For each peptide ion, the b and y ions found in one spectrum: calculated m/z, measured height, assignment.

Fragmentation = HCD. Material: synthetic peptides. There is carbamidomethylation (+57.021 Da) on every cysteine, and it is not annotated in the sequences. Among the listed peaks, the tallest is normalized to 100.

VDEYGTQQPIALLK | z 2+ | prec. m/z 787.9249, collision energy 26
147.11 16 y1
215.10 37 b2
260.20 28 y2
344.15 68 b3
373.28 20 y3
444.32 30 y4
455.79 1 y8 2+
506.31 3 y9 2+
507.21 14 b4
534.82 1 y10 2+
557.40 1 y5
564.23 5 b5
616.36 23 y11 2+
654.45 86 y6
665.28 6 b6
680.88 9 y12 2+
738.39 2 y13 2+
782.51 34 y7
793.34 9 b7
910.57 35 y8
921.39 15 b8
1011.62 32 y9
1068.64 100 y10
1131.53 2 b10
1202.57 3 b11
1231.70 27 y11
1315.65 4 b12
1360.75 4 y12
1428.74 1 b13
1475.77 1 y13

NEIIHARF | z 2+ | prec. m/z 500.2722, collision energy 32
166.09 7 y1
244.09 71 b2
265.65 17 y4 2+
322.19 15 y2
357.18 32 b3
378.73 14 y6 2+
393.22 24 y3
530.28 76 y4
643.37 100 y5
756.45 52 y6

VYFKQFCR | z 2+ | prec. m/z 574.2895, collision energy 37
175.12 28 y1
263.14 31 b2
335.15 9 y2
369.69 18 y5 2+
443.22 17 y6 2+
482.22 35 y3
524.76 13 y7 2+
610.28 100 y4
666.36 2 b5
738.37 80 y5
885.44 100 y6
1048.50 17 y7

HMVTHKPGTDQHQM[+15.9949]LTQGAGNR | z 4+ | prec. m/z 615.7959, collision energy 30
269.11 18 b2
367.69 76 b6 2+
474.24 17 y5
499.91 6 b13 3+
548.92 11 b14 3+
552.77 12 b10 2+
576.27 23 y16 3+
602.30 19 y6
606.28 13 b5
616.80 12 b11 2+
703.35 14 y7
731.36 5 y20 3+
734.38 16 b6
775.04 4 y21 3+
815.37 6 y15 2+
816.43 6 y8
863.90 100 y16 2+

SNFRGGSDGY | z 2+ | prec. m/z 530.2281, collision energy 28
182.08 80 y1
202.08 35 b2
239.10 59 y2
349.15 2 b3
354.13 7 y3
411.18 4 b8 2+
429.69 1 y8 2+
439.69 9 b9 2+
441.16 2 y4
486.71 3 y9 2+
505.25 16 b4
555.20 5 y6
562.27 3 b5
619.29 13 b6
706.33 20 b7
711.31 15 y7
821.35 77 b8
858.37 45 y8
878.38 100 b9
972.42 4 y9

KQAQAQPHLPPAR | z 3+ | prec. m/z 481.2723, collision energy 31
110.07 14 immonium H
175.12 37 y1
220.63 7 y4 2+
394.23 10 y7 2+
440.26 100 y4
445.24 27 b8 2+
553.35 22 y5
593.33 20 y11 2+
655.35 10 b6
690.40 9 y6
787.46 40 y7
986.55 7 y9

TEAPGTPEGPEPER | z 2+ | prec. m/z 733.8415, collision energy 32
175.12 6 y1
231.10 58 b2
302.13 18 b3
304.16 1 y2
401.21 15 y3
455.72 23 y8 2+
506.24 7 y9 2+
530.26 1 y4
557.26 5 b6
583.28 55 y11 2+
618.80 20 y12 2+
627.31 9 y5
684.33 26 y6
813.37 7 y7
910.43 100 y8
1011.47 7 y9
1068.50 19 y10
1165.55 46 y11
1236.59 9 y12

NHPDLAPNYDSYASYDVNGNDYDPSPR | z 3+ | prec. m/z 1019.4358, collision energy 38
175.12 9 y1
252.11 26 b2
272.17 8 y2
456.26 100 y4
464.19 2 b4
511.74 1 b9 2+
571.28 1 y5
648.31 29 b6
734.35 5 y6
849.37 2 y7
859.41 7 b8
1020.44 5 y9
1134.48 8 y10
1137.50 2 b10
1224.53 4 b11
1233.55 2 y11
1348.58 2 y12
1387.59 1 b12

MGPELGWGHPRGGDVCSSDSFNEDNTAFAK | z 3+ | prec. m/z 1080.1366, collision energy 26
147.11 18 y1
218.15 22 y2
365.22 23 y3
415.16 27 b4
483.22 13 b9 2+
528.25 34 b5
537.30 11 y5
585.27 9 b6
651.35 37 y6
724.33 42 b14 2+
766.37 14 y7
771.35 13 b7
773.86 14 b15 2+
853.88 10 b16 2+
895.42 10 y8
965.43 68 b9
998.43 58 b19 2+
1009.46 20 y9
1041.94 13 b20 2+
1088.96 10 y20 2+
1137.49 100 y21 2+
1156.53 18 y10
1206.02 19 y22 2+
1234.53 72 y23 2+
1243.56 33 y11
1294.53 20 b24 2+
1327.57 29 y24 2+
1356.08 99 y25 2+
1412.62 18 y26 2+
1437.60 15 b27 2+
1445.62 15 y13

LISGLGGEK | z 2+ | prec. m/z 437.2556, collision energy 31
147.11 5 y1
227.18 11 b2
276.16 4 y2
314.21 1 b3
333.18 7 y3
371.23 1 b4
390.20 18 y4
503.28 7 y5
560.30 10 y6
647.34 100 y7
760.42 11 y8

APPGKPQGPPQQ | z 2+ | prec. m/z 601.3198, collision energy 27
147.08 5 y1
169.10 35 b2
266.15 3 b3
275.14 1 y2
323.17 2 b4
372.19 4 y3
415.73 1 b9 2+
451.27 6 b5
464.26 1 b10 2+
469.24 7 y4
517.27 31 y10 2+
526.26 6 y5
528.29 6 b11 2+
565.80 86 y11 2+
654.32 1 y6
676.38 4 b7
733.40 4 b8
751.37 15 y7
830.45 2 b9
879.47 2 y8
927.50 1 b10
936.49 6 y9
1033.54 100 y10
1055.56 5 b11
1130.60 1 y11

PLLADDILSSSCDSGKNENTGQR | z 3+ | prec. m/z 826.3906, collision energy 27
175.12 6 y1
211.14 100 b2
303.18 2 y2
324.23 39 b3
360.20 4 y3
395.27 14 b4
461.25 4 y4
473.74 2 y8 2+
502.25 4 y9 2+
510.29 13 b5
545.77 9 y10 2+
575.29 7 y5
603.28 1 y11 2+
625.32 16 b6
683.29 3 y12 2+
704.33 6 y6
726.81 8 y13 2+
738.40 7 b7
770.33 14 y14 2+
813.84 42 y15 2+
818.38 19 y7
851.49 4 b8
870.38 48 y16 2+
926.93 20 y17 2+
984.44 20 y18 2+
1003.49 5 y9
1041.95 33 y19 2+
1077.47 59 y20 2+
1090.52 9 y10
1134.01 73 y21 2+
1190.56 12 y22 2+
1205.55 3 y11
1365.58 3 y12
1452.61 3 y13
1539.65 3 y14
1626.68 5 y15

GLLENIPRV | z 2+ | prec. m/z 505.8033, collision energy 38
171.11 27 b2
274.19 5 y2
284.20 9 b3
371.24 69 y3
413.24 1 b4
447.26 1 b8 2+
484.32 21 y4
527.28 1 b5
598.37 97 y5
727.41 100 y6
840.49 53 y7

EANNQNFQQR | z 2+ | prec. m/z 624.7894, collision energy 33
175.12 39 y1
201.09 11 b2
303.18 43 y2
315.13 6 b3
431.24 55 y3
557.23 4 b5
578.30 62 y4
692.35 100 y5
820.41 52 y6
934.45 36 y7
1048.49 22 y8